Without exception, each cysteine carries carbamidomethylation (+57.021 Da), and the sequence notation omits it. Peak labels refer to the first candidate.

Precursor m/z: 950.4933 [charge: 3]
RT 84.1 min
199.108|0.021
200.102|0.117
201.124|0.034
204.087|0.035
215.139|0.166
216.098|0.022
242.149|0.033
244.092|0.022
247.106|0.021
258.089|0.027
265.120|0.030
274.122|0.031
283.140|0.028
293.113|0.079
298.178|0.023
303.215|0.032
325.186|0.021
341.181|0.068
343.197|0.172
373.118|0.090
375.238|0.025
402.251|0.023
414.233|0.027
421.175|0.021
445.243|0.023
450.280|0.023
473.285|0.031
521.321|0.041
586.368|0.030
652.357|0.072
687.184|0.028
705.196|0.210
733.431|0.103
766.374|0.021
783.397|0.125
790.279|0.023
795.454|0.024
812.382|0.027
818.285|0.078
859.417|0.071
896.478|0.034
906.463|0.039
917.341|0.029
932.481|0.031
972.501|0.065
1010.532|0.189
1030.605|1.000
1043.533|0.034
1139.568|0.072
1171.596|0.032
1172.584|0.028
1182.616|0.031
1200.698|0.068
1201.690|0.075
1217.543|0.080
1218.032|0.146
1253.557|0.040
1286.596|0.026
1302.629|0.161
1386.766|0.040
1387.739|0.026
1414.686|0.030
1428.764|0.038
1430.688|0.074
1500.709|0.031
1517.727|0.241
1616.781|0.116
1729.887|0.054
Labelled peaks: {"402.251": "y4", "473.285": "y5 +A", "586.368": "y6 +I", "733.431": "y7 +F", "1030.605": "y10 +PTV", "1200.698": "y12 +GI", "1386.766": "y14 +GE", "859.417": "b8", "972.501": "b9 +L", "1043.533": "b10 +A", "1171.596": "b11 +Q", "1387.739": "y26-H2O++", "242.149": "int(AVA)", "244.092": "int(GEG)", "298.178": "int(PTV)", "421.175": "int(QYE)", "445.243": "int(PTVF)"}
Assignment: GTDETKNILAQYEGEGIPTVFIAVAGR
Estimated confidence: fairly confident, 90%
Alternatives: n/a
Precursor mass error: -0.9 ppm
Explained intensity: 33%
Backbone bonds with an ion: 11 of 26
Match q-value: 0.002
Taxon: Dreissena polymorpha
Neutral mass: 2848.458 Da
Order not shown by the fragments: G1-I8, Y12-E13, G14-E15, G16-I17, P18-V20, V24-R27

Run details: Source species: Dreissena polymorpha. The protease used was trypsin. Spectrometer: Q Exactive HF.